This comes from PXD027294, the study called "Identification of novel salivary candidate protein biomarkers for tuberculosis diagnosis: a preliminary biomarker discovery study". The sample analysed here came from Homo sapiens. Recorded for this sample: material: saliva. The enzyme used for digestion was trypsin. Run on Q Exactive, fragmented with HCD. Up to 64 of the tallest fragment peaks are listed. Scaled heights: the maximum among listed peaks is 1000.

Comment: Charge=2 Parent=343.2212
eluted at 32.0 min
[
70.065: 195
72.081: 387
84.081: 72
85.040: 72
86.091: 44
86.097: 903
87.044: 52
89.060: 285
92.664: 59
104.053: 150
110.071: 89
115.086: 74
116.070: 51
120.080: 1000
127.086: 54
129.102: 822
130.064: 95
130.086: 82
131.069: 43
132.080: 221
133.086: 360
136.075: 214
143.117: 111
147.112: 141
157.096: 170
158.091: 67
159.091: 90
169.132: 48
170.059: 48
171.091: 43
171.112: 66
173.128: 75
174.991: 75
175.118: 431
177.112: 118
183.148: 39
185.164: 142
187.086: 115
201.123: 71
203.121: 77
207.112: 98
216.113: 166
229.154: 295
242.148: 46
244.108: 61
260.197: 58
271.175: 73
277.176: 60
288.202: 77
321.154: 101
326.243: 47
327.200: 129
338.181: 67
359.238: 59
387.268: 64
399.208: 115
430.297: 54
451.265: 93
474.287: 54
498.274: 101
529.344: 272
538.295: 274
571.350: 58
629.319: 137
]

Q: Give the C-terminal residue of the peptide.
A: Arginine (R)

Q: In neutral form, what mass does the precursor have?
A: The m/z less the proton mass (1.00728), all multiplied by 2, is 684.428 Da.

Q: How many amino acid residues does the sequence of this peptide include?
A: The peptide is 7 residues long.

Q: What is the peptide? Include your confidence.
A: GVGIALR (good)

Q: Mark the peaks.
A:
175.118: y1
288.202: y2
359.238: y3
529.344: y5
157.096: b2
327.200: b4
158.091: y1-NH3
271.175: y2-NH3
129.102: a2
242.148: int GIA
72.081: imm(V)
86.097: imm(L/I)